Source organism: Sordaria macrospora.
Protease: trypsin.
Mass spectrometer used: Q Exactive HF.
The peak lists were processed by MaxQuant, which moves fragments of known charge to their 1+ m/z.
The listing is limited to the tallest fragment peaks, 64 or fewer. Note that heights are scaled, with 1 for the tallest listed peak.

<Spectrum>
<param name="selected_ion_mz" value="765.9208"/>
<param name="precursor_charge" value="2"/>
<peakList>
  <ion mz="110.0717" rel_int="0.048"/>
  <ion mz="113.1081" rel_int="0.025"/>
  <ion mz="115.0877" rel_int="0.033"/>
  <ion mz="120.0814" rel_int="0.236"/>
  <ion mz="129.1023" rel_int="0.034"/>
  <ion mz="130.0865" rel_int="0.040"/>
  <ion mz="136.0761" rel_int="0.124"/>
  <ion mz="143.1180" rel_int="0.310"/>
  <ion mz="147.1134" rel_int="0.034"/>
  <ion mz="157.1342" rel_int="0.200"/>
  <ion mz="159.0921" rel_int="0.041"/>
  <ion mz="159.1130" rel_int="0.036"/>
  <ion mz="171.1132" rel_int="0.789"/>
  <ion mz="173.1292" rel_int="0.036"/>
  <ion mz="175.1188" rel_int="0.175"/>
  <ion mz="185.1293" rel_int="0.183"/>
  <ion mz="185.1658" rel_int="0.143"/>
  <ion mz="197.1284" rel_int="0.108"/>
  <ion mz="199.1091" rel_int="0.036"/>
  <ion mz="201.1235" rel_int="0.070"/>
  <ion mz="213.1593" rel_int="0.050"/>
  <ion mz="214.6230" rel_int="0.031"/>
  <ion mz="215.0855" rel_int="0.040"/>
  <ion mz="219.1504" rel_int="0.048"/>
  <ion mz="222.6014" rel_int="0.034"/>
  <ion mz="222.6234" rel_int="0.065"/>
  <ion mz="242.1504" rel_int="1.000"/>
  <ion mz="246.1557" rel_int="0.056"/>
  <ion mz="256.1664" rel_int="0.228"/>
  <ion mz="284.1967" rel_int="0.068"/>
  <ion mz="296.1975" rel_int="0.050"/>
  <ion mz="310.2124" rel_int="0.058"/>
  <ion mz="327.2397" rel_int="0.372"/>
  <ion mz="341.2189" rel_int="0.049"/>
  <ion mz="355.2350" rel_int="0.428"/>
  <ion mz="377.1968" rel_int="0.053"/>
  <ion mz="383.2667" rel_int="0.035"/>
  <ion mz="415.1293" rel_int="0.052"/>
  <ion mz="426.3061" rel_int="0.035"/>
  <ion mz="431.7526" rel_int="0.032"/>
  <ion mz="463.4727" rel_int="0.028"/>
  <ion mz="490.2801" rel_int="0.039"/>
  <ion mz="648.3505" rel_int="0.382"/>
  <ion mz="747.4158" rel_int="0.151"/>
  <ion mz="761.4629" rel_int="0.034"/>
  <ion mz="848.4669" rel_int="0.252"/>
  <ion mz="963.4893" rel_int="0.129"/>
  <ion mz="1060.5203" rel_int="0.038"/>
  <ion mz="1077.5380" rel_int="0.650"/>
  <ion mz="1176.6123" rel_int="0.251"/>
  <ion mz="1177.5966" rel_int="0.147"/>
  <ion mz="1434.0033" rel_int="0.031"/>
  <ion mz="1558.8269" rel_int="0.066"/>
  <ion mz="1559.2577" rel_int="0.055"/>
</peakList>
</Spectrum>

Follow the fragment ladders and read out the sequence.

From precursor m/z 765.9208 and charge 2+, the neutral mass comes to 1529.827 Da.

With water plus a proton (19.018) as the starting point, the y ladder from the C-terminus reads:
y1 175.1188: +156.1010 = R
y2 246.1557: +71.0369 = A
y3 377.1968: +131.0411 = M
y4 490.2801: +113.0833 = L/I
y6 648.3505: +158.0704 = a gap that could be A + S, or G + T
y7 747.4158: +99.0653 = V
y8 848.4669: +101.0511 = T
y9 963.4893: +115.0224 = D
y10 1077.5380: +114.0487 = N
y11 1176.6123: +99.0743 = V
From the end of the y ladder to the whole peptide (MH+): 354.22 = an unread stretch

b ions, from the N-terminus, starting at a proton (1.007):
b2 171.1132: +170.1059 = a gap that could be A + V, or G + L/I
b3 242.1504: +71.0372 = A
b4 355.2350: +113.0846 = L/I

Together the steps give <170.1059>ALVNDTV<158.0704>LMAR, with each open stretch written as its mass. L = Leu or Ile.

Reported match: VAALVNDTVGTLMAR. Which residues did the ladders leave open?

- VA: calculated 170.106, observed 170.1059
- GT: calculated 158.069, observed 158.0704
Total: 1529.824 Da calculated, 1529.827 Da from the precursor.

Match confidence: high
Peak identities: 242.1504 b3 | 171.1132 b2 | 1077.5380 y10 | 355.2350 b4 | 648.3505 y6 | 327.2397 a4 | 143.1180 a2 | 848.4669 y8 | 1176.6123 y11 | 256.1664 internal-AAL | 157.1342 internal-AL-CO | 185.1293 internal-AL | 175.1188 y1 | 747.4158 y7 | 185.1658 internal-LV-CO | 963.4893 y9 | 201.1235 internal-TV | 284.1967 internal-ALV | 246.1557 y2 | 377.1968 y3 | 213.1593 internal-LV | 490.2801 y4 | 1060.5203 y10-NH3 | 173.1292 internal-TV-CO